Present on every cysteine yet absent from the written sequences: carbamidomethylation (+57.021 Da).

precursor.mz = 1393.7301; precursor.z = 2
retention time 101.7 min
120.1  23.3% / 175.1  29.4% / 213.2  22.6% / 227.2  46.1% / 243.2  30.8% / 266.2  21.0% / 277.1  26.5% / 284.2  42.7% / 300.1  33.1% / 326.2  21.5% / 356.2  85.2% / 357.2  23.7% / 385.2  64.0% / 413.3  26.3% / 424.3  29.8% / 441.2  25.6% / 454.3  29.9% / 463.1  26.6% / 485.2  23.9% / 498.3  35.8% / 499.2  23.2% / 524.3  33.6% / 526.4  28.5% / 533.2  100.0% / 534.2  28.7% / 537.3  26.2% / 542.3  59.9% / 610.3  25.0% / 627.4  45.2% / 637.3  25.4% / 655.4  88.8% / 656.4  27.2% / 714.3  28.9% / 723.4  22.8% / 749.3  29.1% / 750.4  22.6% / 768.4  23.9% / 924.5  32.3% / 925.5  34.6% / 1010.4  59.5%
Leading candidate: ILEIEGLPDLKVEQAFELTDASAER
Match confidence: fairly high, 90%
Precursor error: +2.5 ppm
Explained intensity: 43%
Backbone bonds with an ion: 7 of 24
Neutral mass: 2785.446 Da
Assigned peaks: 120.1 [Imm-F]; 175.1 [y1]; 227.2 [b2]; 356.2 [b3]; 357.2 [b3 isotope]; 441.2 [a4]; 533.2 [y5]; 534.2 [y5 isotope]; 637.3 [b6-H2O]; 655.4 [b6]; 656.4 [b6 isotope]; 749.3 [y7]; 768.4 [b7]; 1010.4 [y18^2+]

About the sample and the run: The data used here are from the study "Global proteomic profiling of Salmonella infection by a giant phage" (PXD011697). The sample under study is from Salmonella phage SPN3US. Recorded for this sample: material: cells; medium: M9CA medium with glucose. The digestion used trypsin. Instrument used: Orbitrap Fusion Lumos. Fragment m/z values are accurate only to about 0.5.